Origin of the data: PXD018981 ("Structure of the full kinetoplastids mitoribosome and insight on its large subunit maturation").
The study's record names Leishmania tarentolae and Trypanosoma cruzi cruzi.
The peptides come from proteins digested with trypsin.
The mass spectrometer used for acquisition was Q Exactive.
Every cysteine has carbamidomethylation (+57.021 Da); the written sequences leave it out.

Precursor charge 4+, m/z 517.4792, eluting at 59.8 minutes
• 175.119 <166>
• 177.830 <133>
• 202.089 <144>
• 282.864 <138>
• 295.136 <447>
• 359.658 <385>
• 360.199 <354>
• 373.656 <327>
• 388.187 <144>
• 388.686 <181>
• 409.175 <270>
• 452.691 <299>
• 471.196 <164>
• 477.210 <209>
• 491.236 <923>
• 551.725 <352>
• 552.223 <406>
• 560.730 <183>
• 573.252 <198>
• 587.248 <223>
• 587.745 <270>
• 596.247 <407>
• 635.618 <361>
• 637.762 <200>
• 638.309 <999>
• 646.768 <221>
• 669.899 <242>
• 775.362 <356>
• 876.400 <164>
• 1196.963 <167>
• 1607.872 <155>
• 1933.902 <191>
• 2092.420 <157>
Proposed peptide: YCRHEASESATHFMGQR, probability 99%
Mods: only the fixed ones; Precursor error: +1.5 ppm; Observed mass: 2065.888 Da
Labelled peaks: y(1)+ (175.119) | y(3)+ (360.199) | b(5)++ (373.656) | y(6)++ (388.187) | b(6)++ (409.175) | b(7)++ (452.691) | y(4)+ (491.236) | b(9)-H2O++ (551.725) | b(9)-H2O++ iso1 (552.223) | b(9)++ (560.730) | b(10)-H2O++ (587.248) | b(10)-H2O++ iso1 (587.745) | b(10)++ (596.247) | b(11)-H2O++ (637.762) | y(5)+ (638.309) | b(11)++ (646.768) | y(6)+ (775.362)